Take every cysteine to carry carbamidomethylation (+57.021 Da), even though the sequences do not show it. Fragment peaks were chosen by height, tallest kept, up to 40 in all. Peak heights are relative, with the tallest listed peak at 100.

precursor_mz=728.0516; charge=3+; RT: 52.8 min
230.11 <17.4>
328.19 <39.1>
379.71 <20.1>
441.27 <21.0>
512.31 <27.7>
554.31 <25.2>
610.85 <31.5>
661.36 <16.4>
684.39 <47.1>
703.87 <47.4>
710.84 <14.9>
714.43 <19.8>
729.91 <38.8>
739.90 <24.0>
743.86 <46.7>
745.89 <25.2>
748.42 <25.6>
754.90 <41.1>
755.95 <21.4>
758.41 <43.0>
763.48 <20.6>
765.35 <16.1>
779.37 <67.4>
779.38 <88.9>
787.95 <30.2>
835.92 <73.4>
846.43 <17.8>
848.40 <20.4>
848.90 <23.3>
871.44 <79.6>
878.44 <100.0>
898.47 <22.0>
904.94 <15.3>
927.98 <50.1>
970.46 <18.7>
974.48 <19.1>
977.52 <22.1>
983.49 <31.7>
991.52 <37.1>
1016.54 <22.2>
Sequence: DIVLALATNRPGDLDSAVADR 0.90
Modified residues: none; Formula: C92H156N28O33; Monoisotopic mass: 2181.1390 Da; Intensity explained: 34%; Backbone bonds with an ion: 7 of 20; Measured neutral mass: 2181.133 Da; Residues whose order the peaks leave open: D1-I2, T8-D13, L14-R21
Fragment annotation: b3 = 328.19, b4 = 441.27, b5 = 512.31, y14²⁺ = 743.86, y15²⁺ = 779.38, y16²⁺ = 835.92, y8 = 846.43, y17²⁺ = 871.44, y18²⁺ = 927.98, y19²⁺ = 977.52

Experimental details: Source species: Arabidopsis thaliana. Sample details: extract: IgG bead affinity purification, in-gel tryptic digest. Cleaved with trypsin. Data acquired on maXis.